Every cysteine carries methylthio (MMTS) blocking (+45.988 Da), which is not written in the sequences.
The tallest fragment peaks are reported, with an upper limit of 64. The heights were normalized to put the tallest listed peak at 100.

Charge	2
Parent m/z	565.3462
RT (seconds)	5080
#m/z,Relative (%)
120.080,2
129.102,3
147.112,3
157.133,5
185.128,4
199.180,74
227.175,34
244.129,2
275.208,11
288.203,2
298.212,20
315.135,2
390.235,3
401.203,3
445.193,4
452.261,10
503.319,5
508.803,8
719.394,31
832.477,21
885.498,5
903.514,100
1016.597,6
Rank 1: LIAITDLDKK (prob. 99%)
PTMs: none
Elemental formula: C51H92N12O16
Error: +2.1 ppm
Explained intensity: 98%
Backbone bonds with an ion: 8 of 9
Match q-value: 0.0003
Measured neutral mass: 1128.678 Da
Fragment ions: y1 (147.11), y2 (275.21), y3 (390.24), y4 (503.32), y6 (719.39), y7 (832.48), y8 (903.51), y8^2 (452.26), y9 (1016.60), y9^2 (508.80), b2 (227.18), b3 (298.21), y1-H2O (129.10), y8-H2O (885.50), a2 (199.18), internal IA-CO (157.13), internal IA (185.13), internal DK (244.13), internal AITD (401.20), internal TDLD (445.19)

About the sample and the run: The sample material stems from Heligmosomoides polygyrus bakeri. Experimental condition: material: excretory-secretory products; time: L4 stage (6 days post infection). Proteolysis: trypsin. Data acquired on LTQ Orbitrap Elite.